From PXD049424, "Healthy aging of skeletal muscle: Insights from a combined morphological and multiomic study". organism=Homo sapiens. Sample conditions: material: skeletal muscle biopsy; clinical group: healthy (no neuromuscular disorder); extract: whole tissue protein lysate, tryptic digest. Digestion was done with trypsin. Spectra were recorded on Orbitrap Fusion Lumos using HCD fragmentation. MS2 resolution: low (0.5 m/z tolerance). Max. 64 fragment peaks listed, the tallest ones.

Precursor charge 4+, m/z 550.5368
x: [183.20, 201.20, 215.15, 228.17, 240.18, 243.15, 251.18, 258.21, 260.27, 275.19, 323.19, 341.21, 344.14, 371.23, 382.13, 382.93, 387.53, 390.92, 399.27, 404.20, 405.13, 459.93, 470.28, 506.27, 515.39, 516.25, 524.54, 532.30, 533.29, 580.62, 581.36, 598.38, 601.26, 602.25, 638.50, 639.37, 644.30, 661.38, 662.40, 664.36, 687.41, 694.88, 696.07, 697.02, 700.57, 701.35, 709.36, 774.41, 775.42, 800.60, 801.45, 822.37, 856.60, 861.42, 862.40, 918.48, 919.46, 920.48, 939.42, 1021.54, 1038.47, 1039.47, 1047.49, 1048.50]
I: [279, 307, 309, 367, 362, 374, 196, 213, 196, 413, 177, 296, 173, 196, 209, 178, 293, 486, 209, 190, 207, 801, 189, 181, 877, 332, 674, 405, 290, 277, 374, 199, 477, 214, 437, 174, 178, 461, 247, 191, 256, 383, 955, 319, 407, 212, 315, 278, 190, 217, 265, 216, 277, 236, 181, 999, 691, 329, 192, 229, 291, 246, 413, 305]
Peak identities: 258.21 y2-NH3 | 275.19 y2 | 404.20 y3 | 405.13 b7++ | 459.93 y8++ | 524.54 y9++ | 532.30 y4 | 638.50 y11++ | 644.30 y5-NH3 | 661.38 y5 | 662.40 y5 isotope | 696.07 y12++ | 774.41 y6 | 861.42 y7 | 918.48 y8 | 919.46 y8 isotope | 1021.54 b9-H2O | 1047.49 y9 | 1048.50 y9 isotope
ID: T[Dehydrated]KLEQQVDDLEGSLEQEKK [0.40]; or TKLE[Dehydrated]QQVDDLEGSLEQEKK [0.35]; or TKLEQQVD[Dehydrated]DLEGSLEQEKK [0.10]; or none of these [0.15]
Observed mass: 2198.118 Da